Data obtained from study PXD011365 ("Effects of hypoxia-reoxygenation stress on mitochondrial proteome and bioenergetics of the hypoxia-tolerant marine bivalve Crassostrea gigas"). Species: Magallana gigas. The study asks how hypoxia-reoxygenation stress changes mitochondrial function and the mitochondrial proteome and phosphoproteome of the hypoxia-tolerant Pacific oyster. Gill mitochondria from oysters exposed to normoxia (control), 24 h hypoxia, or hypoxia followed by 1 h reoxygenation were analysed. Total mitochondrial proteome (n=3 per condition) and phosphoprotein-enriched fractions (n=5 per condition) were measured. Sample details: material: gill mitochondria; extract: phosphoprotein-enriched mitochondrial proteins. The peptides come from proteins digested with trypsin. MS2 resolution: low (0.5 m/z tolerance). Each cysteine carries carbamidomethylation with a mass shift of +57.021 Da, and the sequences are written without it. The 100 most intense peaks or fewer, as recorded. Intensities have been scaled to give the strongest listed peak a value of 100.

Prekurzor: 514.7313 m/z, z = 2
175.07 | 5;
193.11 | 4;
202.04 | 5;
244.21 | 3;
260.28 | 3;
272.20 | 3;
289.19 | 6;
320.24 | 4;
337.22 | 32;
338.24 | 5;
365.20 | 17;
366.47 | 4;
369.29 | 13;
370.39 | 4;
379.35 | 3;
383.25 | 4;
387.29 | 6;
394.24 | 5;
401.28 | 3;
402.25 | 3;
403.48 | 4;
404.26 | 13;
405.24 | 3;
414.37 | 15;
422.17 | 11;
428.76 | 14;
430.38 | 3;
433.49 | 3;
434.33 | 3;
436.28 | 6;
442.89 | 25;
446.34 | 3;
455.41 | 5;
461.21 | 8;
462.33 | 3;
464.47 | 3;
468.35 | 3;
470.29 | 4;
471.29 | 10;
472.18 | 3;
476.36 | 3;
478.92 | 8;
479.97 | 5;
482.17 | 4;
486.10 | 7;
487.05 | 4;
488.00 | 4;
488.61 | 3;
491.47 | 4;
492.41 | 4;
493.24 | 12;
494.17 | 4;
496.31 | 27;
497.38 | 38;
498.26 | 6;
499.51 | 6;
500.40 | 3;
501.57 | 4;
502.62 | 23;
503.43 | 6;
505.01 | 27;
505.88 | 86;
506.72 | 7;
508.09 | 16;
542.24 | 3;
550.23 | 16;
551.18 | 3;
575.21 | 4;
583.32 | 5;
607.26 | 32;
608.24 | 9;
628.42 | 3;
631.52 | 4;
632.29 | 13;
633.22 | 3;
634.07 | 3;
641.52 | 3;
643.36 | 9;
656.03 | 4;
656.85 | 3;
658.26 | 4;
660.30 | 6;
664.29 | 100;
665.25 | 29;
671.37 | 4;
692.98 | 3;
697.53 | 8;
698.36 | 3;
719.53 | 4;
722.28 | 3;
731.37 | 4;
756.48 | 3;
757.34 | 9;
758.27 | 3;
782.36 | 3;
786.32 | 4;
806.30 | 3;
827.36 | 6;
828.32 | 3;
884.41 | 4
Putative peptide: SGGYGGGGFNR - 99%
PTMs: none
Formula: C43H61N15O15
Monoisotopic mass: 1027.4472 Da
Error: +0.9 ppm
Precursor neutral mass: 1027.448 Da
Marked peaks: y1+ (175.07); y2+ (289.19); y3+ (436.28); y4+ (493.24); y5+ (550.23); y6+ (607.26); y7+ (664.29); y8+ (827.36); y8++ (414.37); y9+ (884.41); y9++ (442.89); y10++ (471.29); b3+ (202.04); b4+ (365.20); b5+ (422.17); b6-H2O+ (461.21); b8-H2O+ (575.21); b9-H2O+ (722.28); a4+ (337.22); parent-H2O++ (505.88); b6-H2O+ M+1 (462.33); y4+ M+1 (494.17); y5+ M+1 (551.18); y6+ M+1 (608.24); y7+ M+1 (665.25); y8+ M+1 (828.32)